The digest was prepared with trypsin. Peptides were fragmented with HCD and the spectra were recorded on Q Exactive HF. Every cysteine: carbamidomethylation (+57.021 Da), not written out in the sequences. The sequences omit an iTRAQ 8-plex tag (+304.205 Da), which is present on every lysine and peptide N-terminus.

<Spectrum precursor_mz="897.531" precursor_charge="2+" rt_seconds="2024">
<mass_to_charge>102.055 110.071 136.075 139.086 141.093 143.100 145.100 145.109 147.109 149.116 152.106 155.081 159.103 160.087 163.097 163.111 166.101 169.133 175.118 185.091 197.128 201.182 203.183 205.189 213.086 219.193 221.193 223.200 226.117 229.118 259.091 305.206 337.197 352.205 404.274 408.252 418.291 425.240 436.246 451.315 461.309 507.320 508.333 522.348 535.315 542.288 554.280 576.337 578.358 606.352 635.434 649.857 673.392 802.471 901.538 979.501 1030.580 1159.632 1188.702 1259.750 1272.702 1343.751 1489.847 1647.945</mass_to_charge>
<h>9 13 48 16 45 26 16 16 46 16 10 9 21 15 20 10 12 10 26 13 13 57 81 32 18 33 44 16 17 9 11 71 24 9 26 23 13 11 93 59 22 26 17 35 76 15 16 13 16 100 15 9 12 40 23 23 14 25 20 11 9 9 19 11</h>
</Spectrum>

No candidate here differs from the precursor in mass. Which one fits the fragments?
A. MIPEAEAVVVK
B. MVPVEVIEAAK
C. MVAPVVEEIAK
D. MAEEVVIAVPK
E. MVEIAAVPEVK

Option C.

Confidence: confident, 99%
Annotated peaks:
* 451.315 = y1
* 522.348 = y2
* 635.434 = y3
* 1188.702 = y8
* 1259.750 = y9
* 436.246 = b1
* 535.315 = b2
* 606.352 = b3
* 802.471 = b5
* 901.538 = b6
* 1030.580 = b7
* 1159.632 = b8
* 1272.702 = b9
* 1343.751 = b10
* 408.252 = a1
* 507.320 = a2
* 578.358 = a3
* 554.280 = PVVEE internal
* 102.055 = immonium E